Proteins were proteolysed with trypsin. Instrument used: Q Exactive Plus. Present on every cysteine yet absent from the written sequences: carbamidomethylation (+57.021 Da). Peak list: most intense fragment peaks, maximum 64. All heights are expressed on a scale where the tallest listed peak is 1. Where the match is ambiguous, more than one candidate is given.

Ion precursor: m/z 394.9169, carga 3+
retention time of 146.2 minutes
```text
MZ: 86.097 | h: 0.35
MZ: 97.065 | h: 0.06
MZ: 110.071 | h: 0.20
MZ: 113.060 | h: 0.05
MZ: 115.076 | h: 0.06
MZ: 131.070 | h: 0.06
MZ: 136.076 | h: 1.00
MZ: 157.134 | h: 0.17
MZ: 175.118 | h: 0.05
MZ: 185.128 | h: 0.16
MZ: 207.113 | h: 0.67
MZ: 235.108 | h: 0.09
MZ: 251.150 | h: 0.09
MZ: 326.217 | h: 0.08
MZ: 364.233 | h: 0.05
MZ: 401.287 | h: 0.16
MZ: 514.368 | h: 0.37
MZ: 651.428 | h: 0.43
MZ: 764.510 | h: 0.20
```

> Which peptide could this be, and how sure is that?
AYALLHLLLR - 99%

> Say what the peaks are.
- 136.076: imm. Y
- 207.113: a2
- 651.428: y5
- 514.368: y4
- 86.097: imm. L/I
- 764.510: y6
- 110.071: imm. H
- 157.134: int. AL-CO
- 401.287: y3
- 185.128: int. AL
- 251.150: int. LH
- 235.108: b2
- 326.217: y5²⁺
- 175.118: y1
- 364.233: int. LLH

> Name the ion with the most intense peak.
m/z 136.076 is due to imm. Y, that is, the immonium ion of tyrosine.